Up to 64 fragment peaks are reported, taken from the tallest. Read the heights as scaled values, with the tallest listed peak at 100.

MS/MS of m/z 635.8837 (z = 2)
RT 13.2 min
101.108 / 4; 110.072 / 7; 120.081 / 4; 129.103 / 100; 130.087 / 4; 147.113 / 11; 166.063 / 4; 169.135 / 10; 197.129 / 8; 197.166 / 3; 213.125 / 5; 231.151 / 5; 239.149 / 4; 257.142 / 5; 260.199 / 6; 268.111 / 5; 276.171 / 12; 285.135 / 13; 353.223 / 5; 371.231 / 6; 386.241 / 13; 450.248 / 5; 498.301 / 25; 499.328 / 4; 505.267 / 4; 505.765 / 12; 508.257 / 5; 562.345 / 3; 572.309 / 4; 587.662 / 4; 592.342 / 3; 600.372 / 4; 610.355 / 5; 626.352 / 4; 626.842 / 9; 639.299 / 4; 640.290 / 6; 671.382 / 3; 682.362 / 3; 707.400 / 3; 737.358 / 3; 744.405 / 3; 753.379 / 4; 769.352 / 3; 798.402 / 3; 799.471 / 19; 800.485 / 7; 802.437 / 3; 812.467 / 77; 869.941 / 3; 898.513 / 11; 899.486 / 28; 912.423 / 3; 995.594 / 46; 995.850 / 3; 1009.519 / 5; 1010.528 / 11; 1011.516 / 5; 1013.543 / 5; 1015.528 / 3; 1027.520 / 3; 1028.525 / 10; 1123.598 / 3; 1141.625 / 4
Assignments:
147.113 → y1 +K
386.241 → y4 +PAA
499.328 → y5 +L
600.372 → y6 +T
799.471 → y8 +AQ
995.594 → y10 +PV
498.301 → y10(2+)
562.345 → y11(2+) +K
276.171 → b2 +FK
671.382 → b6
129.103 → y1-H2O
130.087 → y1-NH3
610.355 → internal-PVAQTL
101.108 → imm K
120.081 → imm F
Peptide matches:
* FKPVAQTLPAAK (prob. 0.99)
Mods: none
Molecular formula: C60H99N15O15
Calculated mass: 1269.7445 Da
Precursor error: +6.6 ppm
Matched intensity: 42%
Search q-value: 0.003
Protein match: Stage III sporulation protein AG (DEACI_2498, A0A8S0WPS5)
Position in protein: 118-129
Protein's organism: Acididesulfobacillus acetoxydans
Neutral mass: 1269.753 Da

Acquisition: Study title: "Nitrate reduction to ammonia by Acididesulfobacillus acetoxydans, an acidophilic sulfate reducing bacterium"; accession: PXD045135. Organism of origin: Acididesulfobacillus acetoxydans. Experimental condition: strain: DSM 29876; material: cells; medium: anoxic basal medium with glycerol and yeast extract; time: mid-exponential phase; treatment: sulfate as electron acceptor (20 mM sulfate). Peptides were generated by digestion with trypsin. MS2 spectra: HCD, acquired on Orbitrap Exploris 480.